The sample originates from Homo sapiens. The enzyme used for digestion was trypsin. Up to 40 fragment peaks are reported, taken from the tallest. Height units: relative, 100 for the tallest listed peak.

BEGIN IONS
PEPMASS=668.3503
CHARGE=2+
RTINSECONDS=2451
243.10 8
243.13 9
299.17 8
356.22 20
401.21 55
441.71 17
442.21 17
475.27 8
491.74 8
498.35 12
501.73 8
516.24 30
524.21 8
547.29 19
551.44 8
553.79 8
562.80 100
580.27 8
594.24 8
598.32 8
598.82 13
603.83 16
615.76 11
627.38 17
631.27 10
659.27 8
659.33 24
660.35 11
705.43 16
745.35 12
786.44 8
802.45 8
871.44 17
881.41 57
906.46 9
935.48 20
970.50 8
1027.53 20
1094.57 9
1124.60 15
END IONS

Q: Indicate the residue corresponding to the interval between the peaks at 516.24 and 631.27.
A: Spacing 115.03 -> aspartate (D), residue mass 115.03.

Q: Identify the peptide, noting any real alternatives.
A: ELLVHLDDPER, probability 99%

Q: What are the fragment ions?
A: b2 (243.13), b3 (356.22), y3 (401.21), y4 (516.24), y9^2 (547.29), y10^2 (603.83), y5 (631.27), prec-H2O^2 (659.33), b6 (705.43), b7-H2O (802.45), y7 (881.41), b8 (935.48)

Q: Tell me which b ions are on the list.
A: b2, b3, b6 and b8.

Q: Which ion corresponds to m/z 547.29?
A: m/z 547.29 represents y9^2, namely the last 9 residues (LVHLDDPER), charge 2+.